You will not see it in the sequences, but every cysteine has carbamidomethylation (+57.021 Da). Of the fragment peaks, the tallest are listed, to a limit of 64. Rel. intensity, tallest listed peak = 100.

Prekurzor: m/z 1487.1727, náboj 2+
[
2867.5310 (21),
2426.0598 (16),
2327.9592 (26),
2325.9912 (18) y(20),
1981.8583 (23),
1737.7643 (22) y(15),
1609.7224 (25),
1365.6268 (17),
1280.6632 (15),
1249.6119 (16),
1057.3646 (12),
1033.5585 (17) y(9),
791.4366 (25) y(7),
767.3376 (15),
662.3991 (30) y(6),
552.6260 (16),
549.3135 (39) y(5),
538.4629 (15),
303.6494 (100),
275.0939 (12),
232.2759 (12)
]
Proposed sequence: LIYGTVTEDNEEEDDDTLEELGGLFR as its M+1 isotope [doubtful] / LIYGTVTEDN[+0.9840]EEEDDDTLEELGGLFR [doubtful]
The 1 Da shift has two readings: isotope or deamidation.

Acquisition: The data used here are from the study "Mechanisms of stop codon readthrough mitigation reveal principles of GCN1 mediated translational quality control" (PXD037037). The study covers Caenorhabditis elegans and Homo sapiens. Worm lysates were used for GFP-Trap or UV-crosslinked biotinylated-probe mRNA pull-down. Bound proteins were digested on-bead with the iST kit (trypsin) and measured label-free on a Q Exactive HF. The peptides result from digestion with trypsin. Mass spectrometer: Q Exactive HF. Fragmentation method: HCD.